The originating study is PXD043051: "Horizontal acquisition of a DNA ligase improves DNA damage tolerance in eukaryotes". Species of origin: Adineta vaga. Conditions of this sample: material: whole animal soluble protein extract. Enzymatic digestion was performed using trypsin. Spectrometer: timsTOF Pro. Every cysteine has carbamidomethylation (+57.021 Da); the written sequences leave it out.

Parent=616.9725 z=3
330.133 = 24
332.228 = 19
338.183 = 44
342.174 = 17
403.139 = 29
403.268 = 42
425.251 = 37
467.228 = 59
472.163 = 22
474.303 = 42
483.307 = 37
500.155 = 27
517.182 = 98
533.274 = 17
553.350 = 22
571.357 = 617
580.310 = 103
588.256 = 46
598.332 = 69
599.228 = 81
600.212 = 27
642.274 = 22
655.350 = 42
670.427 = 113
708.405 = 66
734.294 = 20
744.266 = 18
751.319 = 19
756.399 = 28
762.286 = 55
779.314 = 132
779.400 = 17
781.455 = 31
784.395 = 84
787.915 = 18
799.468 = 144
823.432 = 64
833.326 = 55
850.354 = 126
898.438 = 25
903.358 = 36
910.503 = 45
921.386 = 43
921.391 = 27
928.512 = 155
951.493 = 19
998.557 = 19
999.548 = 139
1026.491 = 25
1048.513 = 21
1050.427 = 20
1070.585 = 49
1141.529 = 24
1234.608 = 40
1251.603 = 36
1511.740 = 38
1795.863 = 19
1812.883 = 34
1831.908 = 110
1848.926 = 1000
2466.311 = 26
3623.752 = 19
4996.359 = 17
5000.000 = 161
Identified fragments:
- 332.228: y3
- 403.268: y4
- 474.303: y5
- 571.357: y6
- 670.427: y7
- 799.468: y8
- 928.512: y9
- 999.548: y10
- 1070.585: y11
- 787.915: y15(2+)
- 403.139: b3
- 517.182: b4
- 779.314: b6
- 850.354: b7
- 921.386: b8
- 1050.427: b9
- 781.455: y8-H2O
- 910.503: y9-H2O
- 779.400: y15-NH3(2+)
- 500.155: b4-NH3
- 599.228: b5-NH3
- 762.286: b6-NH3
- 833.326: b7-NH3
- 751.319: a6
- 330.133: int. AEE
- 425.251: int. PAAGK
Ranked matches:
1) CNQNVYAAEEVPAAGKK - 0.99
PTMs: only the fixed ones; Calculated mass: 1847.8836 Da; Error: +6.5 ppm; Intensity explained: 47%; Bond coverage: 12 of 16; Precursor neutral mass: 1847.896 Da